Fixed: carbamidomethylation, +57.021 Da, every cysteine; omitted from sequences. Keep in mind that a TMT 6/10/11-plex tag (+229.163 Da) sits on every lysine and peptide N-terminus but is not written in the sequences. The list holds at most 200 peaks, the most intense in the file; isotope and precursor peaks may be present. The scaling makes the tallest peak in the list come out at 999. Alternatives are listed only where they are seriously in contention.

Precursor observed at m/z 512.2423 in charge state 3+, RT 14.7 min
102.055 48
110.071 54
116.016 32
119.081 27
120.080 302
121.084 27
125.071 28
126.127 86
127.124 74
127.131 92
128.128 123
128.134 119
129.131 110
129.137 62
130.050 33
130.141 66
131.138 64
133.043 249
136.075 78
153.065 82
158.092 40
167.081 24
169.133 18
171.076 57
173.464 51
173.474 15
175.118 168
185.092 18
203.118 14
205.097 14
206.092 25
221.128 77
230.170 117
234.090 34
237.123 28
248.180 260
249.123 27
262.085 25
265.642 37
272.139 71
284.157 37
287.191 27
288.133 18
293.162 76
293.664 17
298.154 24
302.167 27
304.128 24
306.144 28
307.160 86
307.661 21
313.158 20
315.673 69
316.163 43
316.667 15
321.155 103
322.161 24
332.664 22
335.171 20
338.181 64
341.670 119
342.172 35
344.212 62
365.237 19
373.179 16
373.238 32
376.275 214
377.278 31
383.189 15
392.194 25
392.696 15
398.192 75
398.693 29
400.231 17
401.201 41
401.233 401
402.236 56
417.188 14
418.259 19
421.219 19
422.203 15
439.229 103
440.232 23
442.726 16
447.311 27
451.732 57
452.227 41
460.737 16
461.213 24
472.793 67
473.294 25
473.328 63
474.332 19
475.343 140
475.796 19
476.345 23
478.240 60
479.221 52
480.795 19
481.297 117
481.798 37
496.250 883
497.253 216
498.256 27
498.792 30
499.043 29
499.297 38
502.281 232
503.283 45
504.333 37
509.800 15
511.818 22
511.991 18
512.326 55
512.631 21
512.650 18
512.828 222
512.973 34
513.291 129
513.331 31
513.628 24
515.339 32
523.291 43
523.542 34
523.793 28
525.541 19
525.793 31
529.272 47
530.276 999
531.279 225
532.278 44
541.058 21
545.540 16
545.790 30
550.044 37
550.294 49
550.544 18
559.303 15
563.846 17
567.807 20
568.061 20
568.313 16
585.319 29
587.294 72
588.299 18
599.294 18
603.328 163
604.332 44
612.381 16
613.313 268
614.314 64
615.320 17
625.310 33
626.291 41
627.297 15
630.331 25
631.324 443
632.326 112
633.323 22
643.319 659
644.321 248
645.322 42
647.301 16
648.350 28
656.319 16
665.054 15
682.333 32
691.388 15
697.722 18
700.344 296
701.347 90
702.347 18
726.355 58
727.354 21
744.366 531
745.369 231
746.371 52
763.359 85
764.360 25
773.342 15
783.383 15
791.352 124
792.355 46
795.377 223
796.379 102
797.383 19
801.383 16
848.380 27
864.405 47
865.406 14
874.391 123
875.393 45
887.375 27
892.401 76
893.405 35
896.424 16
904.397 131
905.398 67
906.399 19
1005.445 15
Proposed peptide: GGGETCTFGTYR (prob. 0.99)
Mods: only the fixed ones
Elemental formula: C62[13C]4H100N17[15N]O22S
Theoretical neutral mass: 1533.7085 Da
Precursor mass error: -2.2 ppm
Intensity explained: 65%
Protein's organism: Chaetomium thermophilum
Neutral mass: 1533.705 Da
Ions assigned:
* 102.055 = immonium E
* 120.080 = immonium F
* 121.084 = immonium F isotope
* 126.127 = reporter
* 127.124 = reporter
* 127.131 = reporter
* 128.128 = reporter
* 128.134 = reporter
* 129.131 = reporter
* 129.137 = reporter
* 130.141 = reporter
* 131.138 = reporter
* 133.043 = immonium C(cam)
* 136.075 = immonium Y
* 158.092 = y1-NH3
* 175.118 = y1
* 205.097 = FG internal
* 221.128 = TF-CO internal
* 230.170 = intact tag
* 234.090 = TC-CO internal
* 249.123 = TF internal
* 262.085 = TC internal
* 287.191 = b1
* 288.133 = TFG-H2O internal
* 306.144 = TFG internal
* 313.158 = y5-H2O++
* 321.155 = y2-NH3
* 322.161 = y2-NH3 isotope
* 338.181 = y2
* 344.212 = b2
* 373.238 = a3
* 401.233 = b3
* 402.236 = b3 isotope
* 421.219 = y3-H2O
* 422.203 = y3-NH3
* 439.229 = y3
* 440.232 = y3 isotope
* 478.240 = y4-H2O
* 479.221 = y4-NH3
* 496.250 = y4
* 497.253 = y4 isotope
* 498.256 = y4 2nd isotope
* 502.281 = a4
* 503.283 = a4 isotope
* 530.276 = b4
* 531.279 = b4 isotope
* 532.278 = b4 2nd isotope
* 603.328 = a5
* 604.332 = a5 isotope
* 613.313 = b5-H2O
* 614.314 = b5-H2O isotope
* 615.320 = b5-H2O 2nd isotope
* 625.310 = y5-H2O
* 626.291 = y5-NH3
* 627.297 = y5-NH3 isotope
* 631.324 = b5
* 632.326 = b5 isotope
* 643.319 = y5
* 644.321 = y5 isotope
* 645.322 = y5 2nd isotope
* 726.355 = y6-H2O
* 727.354 = y6-H2O isotope
* 744.366 = y6
* 745.369 = y6 isotope
* 746.371 = y6 2nd isotope
* 763.359 = a6
* 764.360 = a6 isotope
* 773.342 = b6-H2O
* 791.352 = b6
* 792.355 = b6 isotope
* 864.405 = a7
* 865.406 = a7 isotope
* 874.391 = b7-H2O
* 875.393 = b7-H2O isotope
* 887.375 = y7-NH3
* 892.401 = b7
* 893.405 = b7 isotope
* 904.397 = y7
* 905.398 = y7 isotope
* 906.399 = y7 2nd isotope
* 1005.445 = y8

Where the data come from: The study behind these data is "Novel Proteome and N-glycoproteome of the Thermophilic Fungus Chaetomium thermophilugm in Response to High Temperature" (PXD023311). The sample originates from Thermochaetoides thermophila. Conditions of this sample: strain: CGMCC 3.17990; material: mycelium; medium: CCM medium; time: 3 days growth; temperature: 30, 50 and 55 °C mixed in one TMT set; fraction: 17. Protease used: trypsin. Setup: Q Exactive Plus, HCD.